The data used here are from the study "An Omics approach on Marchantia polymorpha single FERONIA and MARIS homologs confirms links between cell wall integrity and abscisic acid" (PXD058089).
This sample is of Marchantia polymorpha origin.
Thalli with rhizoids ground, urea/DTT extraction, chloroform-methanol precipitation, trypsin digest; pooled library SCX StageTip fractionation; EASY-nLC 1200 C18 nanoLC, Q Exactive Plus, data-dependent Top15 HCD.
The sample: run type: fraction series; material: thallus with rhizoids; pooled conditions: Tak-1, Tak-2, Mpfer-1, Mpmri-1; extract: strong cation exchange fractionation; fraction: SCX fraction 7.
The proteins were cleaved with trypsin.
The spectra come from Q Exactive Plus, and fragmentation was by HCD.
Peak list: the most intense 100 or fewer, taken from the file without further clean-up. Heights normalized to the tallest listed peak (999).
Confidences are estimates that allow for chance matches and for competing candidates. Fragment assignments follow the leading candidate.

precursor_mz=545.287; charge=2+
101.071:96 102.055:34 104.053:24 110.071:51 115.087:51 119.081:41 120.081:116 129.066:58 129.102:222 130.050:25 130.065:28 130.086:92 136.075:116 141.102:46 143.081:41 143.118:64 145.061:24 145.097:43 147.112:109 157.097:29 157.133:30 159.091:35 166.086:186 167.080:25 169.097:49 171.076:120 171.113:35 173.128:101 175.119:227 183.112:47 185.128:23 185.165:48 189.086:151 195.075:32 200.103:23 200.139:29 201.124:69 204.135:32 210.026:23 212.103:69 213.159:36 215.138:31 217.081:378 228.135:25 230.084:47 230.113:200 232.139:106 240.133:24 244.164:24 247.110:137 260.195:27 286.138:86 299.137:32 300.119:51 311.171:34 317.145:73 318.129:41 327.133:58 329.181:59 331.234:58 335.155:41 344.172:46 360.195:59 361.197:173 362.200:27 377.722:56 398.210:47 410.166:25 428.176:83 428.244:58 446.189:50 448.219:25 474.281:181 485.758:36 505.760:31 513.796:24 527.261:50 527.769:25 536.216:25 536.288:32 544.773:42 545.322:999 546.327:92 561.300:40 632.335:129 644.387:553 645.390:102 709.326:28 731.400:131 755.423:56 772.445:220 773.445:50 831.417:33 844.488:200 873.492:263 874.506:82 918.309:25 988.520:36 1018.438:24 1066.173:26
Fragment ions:
175.119 y1+
361.197 y2+
474.281 y3+
644.387 y5+
772.445 y6+
873.492 y7+
988.520 y8+
217.081 b2+
318.129 b3+
446.189 b4+
344.172 y2-NH3+
755.423 y6-NH3+
428.244 y7-H2O++
485.758 y8-H2O++
300.119 b3-H2O+
428.176 b4-H2O+
189.086 a2+
311.171 TQV-H2O internal
329.181 TQV internal
101.071 imm Q
159.091 imm W
362.200 y2+ M+1
645.390 y5+ M+1
773.445 y6+ M+1
First choice: TDTQVAIWR 99%
PTMs: none; Molecular formula: C48H76N14O15; From protein: C2 domain-containing protein (AXG93_1783s1160, A0A176VCT9); Protein's organism: Marchantia polymorpha